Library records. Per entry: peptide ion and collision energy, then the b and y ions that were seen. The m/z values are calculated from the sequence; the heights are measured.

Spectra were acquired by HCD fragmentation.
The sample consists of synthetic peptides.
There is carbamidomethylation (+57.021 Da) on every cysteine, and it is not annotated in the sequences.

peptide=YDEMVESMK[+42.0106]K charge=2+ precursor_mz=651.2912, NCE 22
[147.113,18] y1|[279.098,52] b2|[317.218,10] y2|[382.205,1] y6++|[408.140,55] b3|[448.259,9] y3|
[512.246,11] y8++|[535.291,38] y4|[539.181,34] b4|[569.760,1] y9++|[638.249,31] b5|[664.333,100] y5|
[763.402,79] y6|[767.292,12] b6|[854.324,3] b7|[894.442,49] y7|[1023.485,56] y8|[1138.512,22] y9|
[1155.470,10] b9

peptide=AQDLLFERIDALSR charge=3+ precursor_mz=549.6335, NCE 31
[175.119,3] y1|[200.103,15] b2|[315.130,12] b3|[415.746,5] y7++|[428.214,2] b4|[446.272,10] y4|
[480.267,6] y8++|[553.801,28] y9++|[561.299,2] y5|[610.343,31] y10++|[666.885,31] y11++|[674.383,2] y6|
[724.399,100] y12++|[788.428,3] y13++

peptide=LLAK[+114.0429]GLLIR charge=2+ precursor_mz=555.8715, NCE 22
[175.119,25] y1|[227.175,37] b2|[288.203,13] y2|[298.213,11] b3|[401.287,18] y3|[407.269,8] y6++|
[442.787,100] y7++|[499.329,33] y8++|[514.371,5] y4|[540.350,30] b4|[571.393,60] y5|[597.372,4] b5|
[710.456,19] b6|[813.531,27] y6|[823.540,13] b7|[884.568,85] y7|[936.624,24] b8

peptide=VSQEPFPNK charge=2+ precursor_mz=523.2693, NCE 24
[147.113,5] y1|[187.108,23] b2|[261.156,3] y2|[301.668,6] y5++|[315.166,9] b3|[358.208,44] y3|
[430.219,36] y7++|[444.209,36] b4|[473.735,22] y8++|[505.277,6] y4|[541.262,2] b5|[602.330,100] y5|
[688.330,13] b6|[731.372,37] y6|[785.383,1] b7|[859.431,36] y7|[899.426,3] b8|[946.463,48] y8

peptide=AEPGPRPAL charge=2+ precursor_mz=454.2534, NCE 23
[201.087,10] b2|[354.214,100] y7++|[553.346,2] y5|[610.367,2] y6|[707.420,22] y7

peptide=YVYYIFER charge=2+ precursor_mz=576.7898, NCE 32
[175.119,9] y1|[263.139,20] b2|[304.162,2] y2|[426.202,4] b3|[451.230,11] y3|[564.314,22] y4|
[727.377,33] y5|[890.441,100] y6|[989.509,9] y7

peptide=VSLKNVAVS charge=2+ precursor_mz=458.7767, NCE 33
[106.050,35] y1|[187.108,16] b2|[205.118,29] y2|[321.203,8] b6++|[356.721,6] b7++|[428.287,5] b4|
[542.330,18] b5|[617.362,5] y6|[641.398,63] b6|[712.435,100] b7|[730.446,5] y7|[811.504,7] b8|
[817.478,3] y8

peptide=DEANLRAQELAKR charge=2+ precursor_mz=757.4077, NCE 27
[175.119,41] y1|[245.077,2] b2|[303.214,2] y2|[374.251,2] y3|[430.157,2] b4|[487.335,13] y4|
[542.833,2] y9++|[543.241,1] b5|[635.373,39] y11++|[699.342,5] b6|[699.894,100] y12++|[744.436,2] y6|
[815.473,6] y7|[1027.480,8] b9|[1211.601,2] b11|[1339.696,16] b12

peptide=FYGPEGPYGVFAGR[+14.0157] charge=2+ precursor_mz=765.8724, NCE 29
[189.135,3] y1|[246.156,7] y2|[311.139,13] b2|[317.193,7] y3|[368.160,9] b3|[440.737,8] y8++|
[464.262,27] y4|[469.248,7] y9++|[563.330,9] y5|[582.296,62] y11++|[594.256,4] b5|[610.807,100] y12++|
[620.352,31] y6|[651.277,6] b6|[692.338,12] y13++|[748.330,1] b7|[783.415,7] y7|[880.468,70] y8|
[937.489,76] y9|[1066.532,17] y10|[1163.584,16] y11|[1220.606,39] y12

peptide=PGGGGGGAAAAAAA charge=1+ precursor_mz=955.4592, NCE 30
[155.081,1] b2|[212.103,3] b3|[269.124,8] b4|[326.146,11] b5|[383.167,16] b6|[440.189,16] b7|
[445.241,1] y6|[511.226,74] b8|[582.263,100] b9|[653.300,100] b10|[724.337,89] b11|[795.374,65] b12|
[801.385,2] y12|[858.406,1] y13|[866.411,37] b13